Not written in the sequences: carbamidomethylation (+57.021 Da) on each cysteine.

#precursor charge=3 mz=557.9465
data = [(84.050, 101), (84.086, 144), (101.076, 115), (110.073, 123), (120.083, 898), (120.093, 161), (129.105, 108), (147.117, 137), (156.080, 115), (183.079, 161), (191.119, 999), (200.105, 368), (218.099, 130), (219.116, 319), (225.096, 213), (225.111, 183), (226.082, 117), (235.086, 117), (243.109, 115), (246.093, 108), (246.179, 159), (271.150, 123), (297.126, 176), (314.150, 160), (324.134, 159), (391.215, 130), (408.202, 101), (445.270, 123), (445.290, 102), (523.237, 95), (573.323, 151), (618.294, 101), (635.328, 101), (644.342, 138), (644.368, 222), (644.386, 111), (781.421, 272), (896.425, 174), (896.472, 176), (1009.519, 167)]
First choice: AFAQNMLN[+0.9840]HAQVQAK [45%]; alternatively AFAQN[+0.9840]MLNHAQVQAK [15%]; alternatively AFAQNMLNHAQVQAK as its M+1 isotope [5%]
Measured neutral mass: 1670.818 Da
Assignments for the first candidate:
* 445.270 = y4
* 573.323 = y5
* 644.368 = y6
* 781.421 = y7
* 391.215 = y7^2
* 896.472 = y8
* 1009.519 = y9
* 219.116 = b2
* 191.119 = a2
* 110.073 = imm. H
* 120.083 = imm. F

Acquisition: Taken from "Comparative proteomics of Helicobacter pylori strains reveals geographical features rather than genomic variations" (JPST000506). Experimental condition: organism: Helicobacter pylori. Digestion protease: trypsin.